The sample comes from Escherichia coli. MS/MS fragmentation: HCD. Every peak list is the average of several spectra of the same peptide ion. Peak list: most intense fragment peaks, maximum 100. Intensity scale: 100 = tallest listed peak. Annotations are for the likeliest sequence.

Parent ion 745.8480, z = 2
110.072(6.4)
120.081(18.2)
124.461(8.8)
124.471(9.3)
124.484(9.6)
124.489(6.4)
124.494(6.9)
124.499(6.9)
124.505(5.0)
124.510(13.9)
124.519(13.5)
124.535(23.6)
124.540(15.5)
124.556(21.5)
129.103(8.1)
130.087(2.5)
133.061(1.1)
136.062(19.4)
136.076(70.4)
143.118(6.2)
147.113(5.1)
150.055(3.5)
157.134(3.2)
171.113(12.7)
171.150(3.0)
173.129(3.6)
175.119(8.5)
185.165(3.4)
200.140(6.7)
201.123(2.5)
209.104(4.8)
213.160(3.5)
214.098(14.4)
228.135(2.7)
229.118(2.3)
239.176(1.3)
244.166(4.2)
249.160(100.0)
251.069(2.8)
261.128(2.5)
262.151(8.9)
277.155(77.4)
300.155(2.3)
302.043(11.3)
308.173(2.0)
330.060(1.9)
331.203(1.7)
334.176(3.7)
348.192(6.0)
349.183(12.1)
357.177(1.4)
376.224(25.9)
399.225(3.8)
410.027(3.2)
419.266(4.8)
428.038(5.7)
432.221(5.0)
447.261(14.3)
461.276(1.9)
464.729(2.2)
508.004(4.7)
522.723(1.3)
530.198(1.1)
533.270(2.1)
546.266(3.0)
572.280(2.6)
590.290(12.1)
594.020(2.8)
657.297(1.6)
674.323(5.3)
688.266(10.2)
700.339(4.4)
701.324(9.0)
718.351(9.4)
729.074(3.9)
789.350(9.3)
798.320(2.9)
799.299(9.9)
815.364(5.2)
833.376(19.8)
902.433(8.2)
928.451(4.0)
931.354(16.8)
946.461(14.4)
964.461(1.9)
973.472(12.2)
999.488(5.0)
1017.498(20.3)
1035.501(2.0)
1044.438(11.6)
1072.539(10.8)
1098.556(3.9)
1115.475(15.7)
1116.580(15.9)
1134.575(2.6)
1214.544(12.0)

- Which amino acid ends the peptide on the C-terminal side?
  R, arginine.

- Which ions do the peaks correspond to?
  175.12 y1 +R, 262.15 y2 +S, 349.18 y3 +S, 530.20 y4 +T[Phospho], 688.27 y6 +GT, 931.35 y8 +DQ, 1044.44 y9 +L, 522.72 y9^2, 1115.48 y10 +A, 1214.54 y11 +V, 277.16 b2 +YI, 376.22 b3 +V, 447.26 b4 +A, 432.22 y4-98, 533.27 y5-98, 590.29 y6-98, 718.35 y7-98, 798.32 y7-18, 799.30 y7-17, 833.38 y8-98, 946.46 y9-98, 1017.50 y10-98, 249.16 a2, 419.27 a4, 143.12 int. VA-28, 171.11 int. VA, 185.17 int. IV-28, 201.12 int. LD-28, 213.16 int. IV, 229.12 int. LD, 300.16 int. ALD, 357.18 int. LDQ, 399.23 int. VALD, 136.08 immonium Y

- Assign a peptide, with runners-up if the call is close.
  YIVALDQGTT[Phospho]SSR
Confidence in the match: 0.85
Other possibilities: YIVALDQGTTS[Phospho]SR, probability 0.10

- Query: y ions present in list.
  y1, y2, y3, y4, y6, y8, y9, y10 and y11.

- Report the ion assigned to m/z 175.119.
  That's y1 at m/z 175.119, in other words the last residue (R), charge 1+.

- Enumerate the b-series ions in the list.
  b2, b3 and b4.